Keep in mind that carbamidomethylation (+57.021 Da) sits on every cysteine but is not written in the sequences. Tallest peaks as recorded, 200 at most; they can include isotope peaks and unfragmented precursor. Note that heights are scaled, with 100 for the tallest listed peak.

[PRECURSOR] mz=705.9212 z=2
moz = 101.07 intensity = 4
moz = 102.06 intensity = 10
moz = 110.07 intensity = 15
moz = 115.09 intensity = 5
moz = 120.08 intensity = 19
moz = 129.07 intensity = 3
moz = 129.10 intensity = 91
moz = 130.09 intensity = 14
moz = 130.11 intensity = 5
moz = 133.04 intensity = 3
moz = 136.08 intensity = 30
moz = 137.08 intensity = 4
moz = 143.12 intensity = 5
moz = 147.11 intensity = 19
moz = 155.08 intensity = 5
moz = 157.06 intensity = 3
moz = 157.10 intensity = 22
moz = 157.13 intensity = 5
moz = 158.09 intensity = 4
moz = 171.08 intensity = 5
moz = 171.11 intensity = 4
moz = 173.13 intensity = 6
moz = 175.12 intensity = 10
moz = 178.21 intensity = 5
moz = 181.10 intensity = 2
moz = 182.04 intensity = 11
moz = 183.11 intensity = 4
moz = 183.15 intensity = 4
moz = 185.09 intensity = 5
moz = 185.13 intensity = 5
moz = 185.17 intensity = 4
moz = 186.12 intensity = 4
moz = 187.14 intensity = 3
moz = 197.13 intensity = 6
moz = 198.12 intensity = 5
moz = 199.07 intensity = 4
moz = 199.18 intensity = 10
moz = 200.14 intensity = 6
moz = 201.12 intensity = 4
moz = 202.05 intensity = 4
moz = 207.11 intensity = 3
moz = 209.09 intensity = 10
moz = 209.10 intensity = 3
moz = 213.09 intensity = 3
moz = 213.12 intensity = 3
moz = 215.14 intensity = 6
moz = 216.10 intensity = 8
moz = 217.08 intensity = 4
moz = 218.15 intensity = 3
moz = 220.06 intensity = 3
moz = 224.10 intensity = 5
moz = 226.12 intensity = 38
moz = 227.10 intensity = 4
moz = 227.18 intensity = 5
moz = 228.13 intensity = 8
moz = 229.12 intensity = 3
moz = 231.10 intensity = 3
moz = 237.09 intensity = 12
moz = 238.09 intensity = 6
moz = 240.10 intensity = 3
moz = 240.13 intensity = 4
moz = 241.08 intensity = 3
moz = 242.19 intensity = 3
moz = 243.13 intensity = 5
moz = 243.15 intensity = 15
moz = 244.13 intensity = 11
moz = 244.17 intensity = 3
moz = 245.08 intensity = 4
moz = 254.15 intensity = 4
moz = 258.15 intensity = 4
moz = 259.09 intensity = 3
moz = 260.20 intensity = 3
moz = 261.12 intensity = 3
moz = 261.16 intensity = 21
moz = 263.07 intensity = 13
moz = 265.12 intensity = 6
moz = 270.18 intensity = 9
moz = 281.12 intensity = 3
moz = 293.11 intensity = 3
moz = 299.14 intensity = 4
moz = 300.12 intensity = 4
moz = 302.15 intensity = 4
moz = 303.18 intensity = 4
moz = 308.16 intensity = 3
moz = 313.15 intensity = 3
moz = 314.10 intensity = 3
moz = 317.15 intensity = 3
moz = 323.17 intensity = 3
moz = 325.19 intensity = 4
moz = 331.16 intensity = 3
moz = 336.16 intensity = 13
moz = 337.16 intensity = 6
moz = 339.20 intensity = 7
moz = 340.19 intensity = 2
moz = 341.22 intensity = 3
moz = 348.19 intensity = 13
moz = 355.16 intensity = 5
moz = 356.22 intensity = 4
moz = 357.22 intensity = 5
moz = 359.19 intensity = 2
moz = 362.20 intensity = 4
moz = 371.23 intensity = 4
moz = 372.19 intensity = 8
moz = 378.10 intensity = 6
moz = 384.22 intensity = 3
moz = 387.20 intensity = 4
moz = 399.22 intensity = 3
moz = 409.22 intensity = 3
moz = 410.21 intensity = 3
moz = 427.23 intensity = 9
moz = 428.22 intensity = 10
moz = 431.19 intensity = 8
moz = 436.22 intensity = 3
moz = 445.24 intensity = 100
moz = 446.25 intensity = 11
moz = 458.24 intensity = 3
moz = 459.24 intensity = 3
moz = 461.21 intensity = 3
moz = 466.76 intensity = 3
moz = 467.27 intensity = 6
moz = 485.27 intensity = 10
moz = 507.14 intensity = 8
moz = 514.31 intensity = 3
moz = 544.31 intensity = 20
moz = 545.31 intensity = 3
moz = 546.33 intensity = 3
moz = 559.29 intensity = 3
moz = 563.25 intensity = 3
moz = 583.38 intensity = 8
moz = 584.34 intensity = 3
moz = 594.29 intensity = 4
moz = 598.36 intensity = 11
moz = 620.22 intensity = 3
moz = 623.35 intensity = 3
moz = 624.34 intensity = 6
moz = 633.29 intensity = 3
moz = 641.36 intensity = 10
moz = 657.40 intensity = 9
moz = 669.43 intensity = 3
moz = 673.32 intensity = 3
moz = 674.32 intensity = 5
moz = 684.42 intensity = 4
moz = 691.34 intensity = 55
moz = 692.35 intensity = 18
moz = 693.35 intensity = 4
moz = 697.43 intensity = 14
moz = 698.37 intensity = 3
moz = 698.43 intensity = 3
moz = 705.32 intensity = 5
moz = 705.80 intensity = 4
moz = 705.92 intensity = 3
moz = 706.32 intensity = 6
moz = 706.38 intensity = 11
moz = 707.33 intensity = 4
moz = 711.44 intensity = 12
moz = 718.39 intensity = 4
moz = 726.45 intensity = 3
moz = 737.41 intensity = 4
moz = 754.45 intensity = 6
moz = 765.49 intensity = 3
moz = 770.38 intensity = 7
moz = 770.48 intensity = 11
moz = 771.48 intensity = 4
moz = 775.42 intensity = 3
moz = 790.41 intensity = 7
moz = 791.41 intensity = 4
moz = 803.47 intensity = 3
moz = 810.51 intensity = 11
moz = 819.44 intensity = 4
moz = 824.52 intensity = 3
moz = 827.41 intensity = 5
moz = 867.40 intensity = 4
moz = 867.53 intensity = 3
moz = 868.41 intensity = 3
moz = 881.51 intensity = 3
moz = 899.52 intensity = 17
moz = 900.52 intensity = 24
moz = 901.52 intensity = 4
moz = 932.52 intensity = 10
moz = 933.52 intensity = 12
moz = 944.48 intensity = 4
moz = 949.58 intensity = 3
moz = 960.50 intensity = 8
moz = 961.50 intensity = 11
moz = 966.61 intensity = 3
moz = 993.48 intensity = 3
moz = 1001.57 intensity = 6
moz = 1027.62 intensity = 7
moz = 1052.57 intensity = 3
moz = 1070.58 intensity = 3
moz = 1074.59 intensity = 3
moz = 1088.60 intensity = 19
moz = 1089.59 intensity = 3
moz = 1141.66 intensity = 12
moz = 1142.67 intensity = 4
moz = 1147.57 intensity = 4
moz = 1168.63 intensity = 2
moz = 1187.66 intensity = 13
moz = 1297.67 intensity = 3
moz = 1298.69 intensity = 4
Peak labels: 102.06 -> imm. E | 129.10 -> y1-H2O | 130.09 -> y1-NH3 | 130.11 -> y1-H2O 13C | 147.11 -> y1 | 243.15 -> y2-H2O | 244.13 -> y2-NH3 | 261.16 -> y2 | 281.12 -> PSN-H2O internal | 299.14 -> PSN internal | 331.16 -> y3-NH3 | 348.19 -> y3 | 356.22 -> INK internal | 371.23 -> KEI internal | 372.19 -> NKE internal | 427.23 -> y4-H2O | 428.22 -> y4-NH3 | 445.24 -> y4 | 446.25 -> y4 13C | 485.27 -> INKE internal | 514.31 -> y9++ | 544.31 -> y5 | 545.31 -> y5 13C | 657.40 -> y6 | 770.48 -> y7 | 771.48 -> y7 13C | 881.51 -> y8-H2O | 899.52 -> y8 | 900.52 -> y8 13C | 901.52 -> y8 13C2 | 1027.62 -> y9 | 1141.66 -> y10 | 1142.67 -> y10 13C
ID: (ac)-IINKEIIVPSNK at M+1, probability 75%; alternatively (ac)-IIN(deam)KEIIVPSNK, probability 15%
Observed mass: 1409.828 Da (M+1 peak)

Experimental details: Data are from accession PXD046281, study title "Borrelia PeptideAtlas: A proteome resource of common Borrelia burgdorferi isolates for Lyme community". The sample was sourced from Borreliella burgdorferi. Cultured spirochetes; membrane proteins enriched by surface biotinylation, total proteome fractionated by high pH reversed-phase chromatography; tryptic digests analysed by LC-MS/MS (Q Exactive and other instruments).